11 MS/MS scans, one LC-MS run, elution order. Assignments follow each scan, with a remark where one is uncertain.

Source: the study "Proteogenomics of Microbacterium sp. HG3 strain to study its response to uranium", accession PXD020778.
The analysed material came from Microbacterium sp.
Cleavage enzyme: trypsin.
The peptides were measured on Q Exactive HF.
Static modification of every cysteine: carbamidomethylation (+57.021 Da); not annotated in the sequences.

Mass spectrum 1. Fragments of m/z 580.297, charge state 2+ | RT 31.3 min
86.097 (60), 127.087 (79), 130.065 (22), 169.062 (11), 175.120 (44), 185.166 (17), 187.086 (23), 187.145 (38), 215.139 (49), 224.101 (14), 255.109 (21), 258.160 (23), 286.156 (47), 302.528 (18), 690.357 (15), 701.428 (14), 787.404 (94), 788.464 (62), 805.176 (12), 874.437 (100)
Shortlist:
  VWSPGNTVSGR	0.90
Cleavages seen: 4 of 10; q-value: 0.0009
Fragment assignments: {"y1": 175.120, "a2": 258.160, "b2": 286.156, "y7": 690.357, "y8": 787.404, "y9": 874.437}

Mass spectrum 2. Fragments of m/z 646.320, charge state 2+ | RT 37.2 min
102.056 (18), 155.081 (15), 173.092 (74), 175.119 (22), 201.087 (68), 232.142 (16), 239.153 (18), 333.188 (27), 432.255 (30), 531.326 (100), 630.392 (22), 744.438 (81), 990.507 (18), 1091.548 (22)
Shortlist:
  AETDMNVVVTGR	0.99
Cleavages seen: 9 of 11; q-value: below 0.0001; Protein: Ribonuclease PH (rph, A0A2T7WT66)
Fragment assignments: {"immonium E": 102.056, "a2": 173.092, "y1": 175.119, "b2": 201.087, "y2": 232.142, "y3": 333.188, "y4": 432.255, "y5": 531.326, "y6": 630.392, "y7": 744.438, "y9": 990.507, "y10": 1091.548}

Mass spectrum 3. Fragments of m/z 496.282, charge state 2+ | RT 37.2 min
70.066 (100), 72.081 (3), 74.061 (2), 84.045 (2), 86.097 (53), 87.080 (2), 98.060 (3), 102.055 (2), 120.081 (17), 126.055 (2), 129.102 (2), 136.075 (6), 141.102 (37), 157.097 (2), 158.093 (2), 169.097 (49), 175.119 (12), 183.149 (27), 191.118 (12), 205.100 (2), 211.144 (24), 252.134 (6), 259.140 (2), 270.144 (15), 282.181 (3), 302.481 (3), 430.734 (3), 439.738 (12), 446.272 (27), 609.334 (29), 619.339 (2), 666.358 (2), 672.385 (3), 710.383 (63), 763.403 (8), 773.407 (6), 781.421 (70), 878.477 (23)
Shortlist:
  LPATYGLTR	0.99
Cleavages seen: 6 of 8; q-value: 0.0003
Fragment assignments: {"immonium P": 70.066, "immonium T": 74.061, "immonium L/I": 86.097, "immonium Y": 136.075, "int PA-28": 141.102, "y1-17": 158.093, "int PA": 169.097, "y1": 175.119, "a2": 183.149, "b2": 211.144, "int PAT-18": 252.134, "y2-17": 259.140, "int PAT": 270.144, "b3": 282.181, "y8-18(2+)": 430.734, "y8(2+)": 439.738, "y4": 446.272, "y5": 609.334, "y6": 710.383, "y7-18": 763.403, "y7": 781.421, "y8": 878.477}

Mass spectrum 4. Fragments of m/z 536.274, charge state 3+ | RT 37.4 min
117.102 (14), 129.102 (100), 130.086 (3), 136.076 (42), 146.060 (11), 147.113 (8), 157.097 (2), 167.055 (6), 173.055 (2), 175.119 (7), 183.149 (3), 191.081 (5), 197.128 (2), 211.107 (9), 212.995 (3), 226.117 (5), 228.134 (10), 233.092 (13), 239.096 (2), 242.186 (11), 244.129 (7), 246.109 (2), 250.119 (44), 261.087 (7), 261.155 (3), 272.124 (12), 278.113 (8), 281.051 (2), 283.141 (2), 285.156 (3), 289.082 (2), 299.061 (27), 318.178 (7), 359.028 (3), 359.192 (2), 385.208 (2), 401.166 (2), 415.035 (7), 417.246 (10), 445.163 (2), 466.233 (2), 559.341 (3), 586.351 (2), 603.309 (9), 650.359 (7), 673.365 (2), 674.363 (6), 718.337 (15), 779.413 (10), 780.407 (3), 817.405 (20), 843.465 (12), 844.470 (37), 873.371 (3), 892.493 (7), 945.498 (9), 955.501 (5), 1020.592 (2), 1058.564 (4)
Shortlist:
  NYDGVLKVDGEVGNK	0.99
Cleavages seen: 9 of 14; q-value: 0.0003
Fragment assignments: {"y1-18": 129.102, "y1-17": 130.086, "immonium Y": 136.076, "y1": 147.113, "y2-17": 244.129, "a2": 250.119, "b2-17": 261.087, "y2": 261.155, "int DGV": 272.124, "b2": 278.113, "y3": 318.178, "int DGVL": 385.208, "int VDGE": 401.166, "y4": 417.246, "y6": 603.309, "y7": 718.337, "y8": 817.405, "y9": 945.498}

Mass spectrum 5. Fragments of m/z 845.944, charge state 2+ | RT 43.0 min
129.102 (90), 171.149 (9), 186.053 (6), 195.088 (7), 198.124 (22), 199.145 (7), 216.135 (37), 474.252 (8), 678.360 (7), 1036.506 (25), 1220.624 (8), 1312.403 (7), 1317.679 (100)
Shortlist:
  GTSKPALSGVDFEVQR	0.90
Cleavages seen: 4 of 15; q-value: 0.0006; Protein: Cell division ATP-binding protein FtsE (ftsE, A0A4Y4B7T2)
Fragment assignments: {"int SK-18": 198.124, "int SK": 216.135, "y5": 678.360, "y9": 1036.506, "y11": 1220.624, "y12": 1317.679}

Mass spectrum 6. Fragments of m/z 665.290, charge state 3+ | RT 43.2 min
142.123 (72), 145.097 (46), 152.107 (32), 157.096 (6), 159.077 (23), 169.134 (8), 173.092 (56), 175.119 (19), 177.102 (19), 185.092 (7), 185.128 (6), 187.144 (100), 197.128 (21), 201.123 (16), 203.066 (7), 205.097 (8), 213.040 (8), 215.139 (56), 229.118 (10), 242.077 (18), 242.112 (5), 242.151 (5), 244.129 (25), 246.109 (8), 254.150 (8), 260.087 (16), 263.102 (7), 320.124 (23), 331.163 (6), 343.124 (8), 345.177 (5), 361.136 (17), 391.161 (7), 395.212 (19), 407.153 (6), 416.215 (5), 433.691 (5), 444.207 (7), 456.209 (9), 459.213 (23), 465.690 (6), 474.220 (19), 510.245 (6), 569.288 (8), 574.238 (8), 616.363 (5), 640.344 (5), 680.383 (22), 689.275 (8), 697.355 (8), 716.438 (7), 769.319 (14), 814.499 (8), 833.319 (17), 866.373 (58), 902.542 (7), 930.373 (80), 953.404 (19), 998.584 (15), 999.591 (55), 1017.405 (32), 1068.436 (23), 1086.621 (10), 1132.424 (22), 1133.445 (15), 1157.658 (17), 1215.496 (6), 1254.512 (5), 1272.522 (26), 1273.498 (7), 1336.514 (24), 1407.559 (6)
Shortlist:
  LTGSDLAGFDSPGSDDHM(ox)R	0.99
Cleavages seen: 11 of 18; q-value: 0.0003
Fragment assignments: {"y1": 175.119, "a2": 187.144, "b2-18": 197.128, "b2": 215.139, "int GSD-18": 242.077, "int SPG": 242.112, "int LAG": 242.151, "int TGS": 246.109, "b3-18": 254.150, "int GSD": 260.087, "int GFD": 320.124, "int TGSD": 361.136, "int AGFD": 391.161, "y3-64": 395.212, "int GFDS": 407.153, "y8-64(2+)": 433.691, "b5-18": 456.209, "y3": 459.213, "y8(2+)": 465.690, "b5": 474.220, "y4-64": 510.245, "b6-18": 569.288, "y4": 574.238, "b8-18": 697.355, "y7-64": 769.319, "y7": 833.319, "y8-64": 866.373, "y8": 930.373, "y9-64": 953.404, "y9": 1017.405, "y10-64": 1068.436, "y10": 1132.424, "y11-64": 1215.496, "y12-64": 1272.522, "y12": 1336.514, "y13": 1407.559}
Further peaks fit a co-eluting peptide: TAASPSVVVIEAGK, charge 2, m/z 664.88; its peaks: b2 173.092, b3 244.129, b4 331.163, y6 616.363, y8 814.499, y10 998.584

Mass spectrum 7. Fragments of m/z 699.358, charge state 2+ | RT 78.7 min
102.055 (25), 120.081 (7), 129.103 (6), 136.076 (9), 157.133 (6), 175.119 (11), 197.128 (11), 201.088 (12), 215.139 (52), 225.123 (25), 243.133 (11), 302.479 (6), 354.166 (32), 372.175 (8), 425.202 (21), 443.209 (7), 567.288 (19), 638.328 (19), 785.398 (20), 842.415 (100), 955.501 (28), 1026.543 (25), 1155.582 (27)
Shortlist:
  EIEALGFAGSTFR	0.99
Cleavages seen: 8 of 12; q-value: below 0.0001; Protein: ATP phosphoribosyltransferase (hisG, A0AAJ5VED9)
Fragment assignments: {"a1": 102.055, "immonium F": 120.081, "y1": 175.119, "int EA": 201.088, "a2": 215.139, "b2-18": 225.123, "b2": 243.133, "b3-18": 354.166, "b3": 372.175, "b4-18": 425.202, "b4": 443.209, "y5": 567.288, "y6": 638.328, "y7": 785.398, "y8": 842.415, "y9": 955.501, "y10": 1026.543, "y11": 1155.582}

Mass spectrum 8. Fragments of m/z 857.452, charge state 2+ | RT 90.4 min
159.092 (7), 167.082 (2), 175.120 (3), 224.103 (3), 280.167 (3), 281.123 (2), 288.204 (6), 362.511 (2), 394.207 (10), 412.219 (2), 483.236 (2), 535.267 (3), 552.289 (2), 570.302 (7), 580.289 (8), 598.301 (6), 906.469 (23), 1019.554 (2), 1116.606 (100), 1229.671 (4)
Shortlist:
  WGGPSLPLPTGAYELR	0.90
Cleavages seen: 5 of 15; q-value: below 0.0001
Fragment assignments: {"immonium W": 159.092, "y1": 175.120, "y2": 288.204, "a6": 570.302, "b6-18": 580.289, "b6": 598.301, "y8": 906.469, "y9": 1019.554, "y10": 1116.606}

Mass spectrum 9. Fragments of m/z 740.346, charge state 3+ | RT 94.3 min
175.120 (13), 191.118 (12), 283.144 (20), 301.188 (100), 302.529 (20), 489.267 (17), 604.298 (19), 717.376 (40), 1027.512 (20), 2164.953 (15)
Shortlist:
  GPYAADGAEGFGVYFIDSTPGK	0.60
Fragment assignments: {"y3": 301.188, "y5": 489.267, "y6": 604.298, "y7": 717.376, "y9": 1027.512}

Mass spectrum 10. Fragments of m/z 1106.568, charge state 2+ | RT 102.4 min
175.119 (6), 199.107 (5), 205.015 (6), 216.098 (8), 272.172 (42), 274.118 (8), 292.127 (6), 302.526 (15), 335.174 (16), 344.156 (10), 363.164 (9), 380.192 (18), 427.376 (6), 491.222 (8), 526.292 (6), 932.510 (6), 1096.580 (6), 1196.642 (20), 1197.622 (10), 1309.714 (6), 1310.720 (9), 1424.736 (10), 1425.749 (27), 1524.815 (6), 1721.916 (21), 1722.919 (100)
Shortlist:
  FSGAQPTVDLTYSDVFLVPR	0.90
Cleavages seen: 9 of 19; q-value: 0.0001
Fragment assignments: {"y1": 175.119, "int SGA": 216.098, "y2": 272.172, "b3-18": 274.118, "b3": 292.127, "int SGAQ": 344.156, "b4": 363.164, "b5": 491.222, "y8": 932.510, "y10": 1196.642, "y11": 1309.714, "y11 isotope": 1310.720, "y12": 1424.736, "y15": 1721.916}

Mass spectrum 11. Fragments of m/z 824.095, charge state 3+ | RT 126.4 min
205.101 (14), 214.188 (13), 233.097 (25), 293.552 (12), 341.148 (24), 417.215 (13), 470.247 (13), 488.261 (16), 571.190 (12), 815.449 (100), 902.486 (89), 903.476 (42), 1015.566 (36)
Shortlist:
  TMLAALGLDTPGADGALSPVEALMR	0.90
Cleavages seen: 6 of 24; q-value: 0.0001
Fragment assignments: {"a2": 205.101, "b2": 233.097, "int PGAD": 341.148, "b4": 417.215, "b5-18": 470.247, "b5": 488.261, "y7": 815.449, "y8": 902.486, "y9": 1015.566}